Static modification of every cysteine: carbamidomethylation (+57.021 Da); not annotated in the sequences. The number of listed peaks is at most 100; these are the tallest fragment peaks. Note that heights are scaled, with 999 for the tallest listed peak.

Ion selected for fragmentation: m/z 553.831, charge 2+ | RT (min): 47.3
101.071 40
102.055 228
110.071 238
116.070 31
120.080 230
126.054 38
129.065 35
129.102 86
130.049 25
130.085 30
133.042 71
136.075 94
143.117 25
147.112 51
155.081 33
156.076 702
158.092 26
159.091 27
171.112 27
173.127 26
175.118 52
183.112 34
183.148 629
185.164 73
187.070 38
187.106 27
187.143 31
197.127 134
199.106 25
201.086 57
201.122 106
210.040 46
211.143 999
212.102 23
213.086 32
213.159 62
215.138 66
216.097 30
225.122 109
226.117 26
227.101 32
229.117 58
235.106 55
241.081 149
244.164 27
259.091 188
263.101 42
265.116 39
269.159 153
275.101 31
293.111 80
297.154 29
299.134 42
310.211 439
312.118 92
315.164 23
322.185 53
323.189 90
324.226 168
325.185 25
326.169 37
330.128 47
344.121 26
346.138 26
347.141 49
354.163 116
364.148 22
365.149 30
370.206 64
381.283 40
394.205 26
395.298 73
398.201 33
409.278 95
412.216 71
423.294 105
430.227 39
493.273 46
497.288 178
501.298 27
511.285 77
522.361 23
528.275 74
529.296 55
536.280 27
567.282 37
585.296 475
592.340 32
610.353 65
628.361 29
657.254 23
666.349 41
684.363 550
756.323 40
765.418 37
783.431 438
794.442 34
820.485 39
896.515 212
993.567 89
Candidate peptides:
1. IPLVVGGTTLH (99%)
Elemental formula: C51H87N13O14
Calculated monoisotopic mass: 1105.6495 Da
Bond coverage: 9 of 10
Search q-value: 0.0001
Neutral mass: 1105.647 Da
Order not shown by the fragments: G7-T8
Peak labels: 211.14 = b2, 156.08 = y1, 183.15 = a2, 684.36 = y7, 585.30 = y6, 310.21 = int. PLV, 783.43 = y8, 110.07 = imm(H), 896.52 = y9, 497.29 = y10²⁺, 324.23 = b3, 269.16 = y2, 197.13 = int. TL-H2O, 423.29 = b4, 409.28 = int. PLVV, 993.57 = y10, 528.28 = y5, 185.16 = int. LV-CO, 395.30 = a4, 215.14 = int. TL, 370.21 = y3, 213.16 = int. LV, 666.35 = y7-H2O, 820.49 = b9-H2O, 765.42 = y8-H2O, 567.28 = y6-H2O, 187.14 = int. TL-CO, 216.10 = int. GGT, 522.36 = b5, 315.16 = int. VGGT

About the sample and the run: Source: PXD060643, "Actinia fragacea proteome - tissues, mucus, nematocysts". Origin (species): Actinia fragacea. Experimental condition: extract: SDT buffer protein extract, trypsin digest. Proteolytic enzyme: trypsin. Fragmentation: HCD; instrument: Q Exactive HF.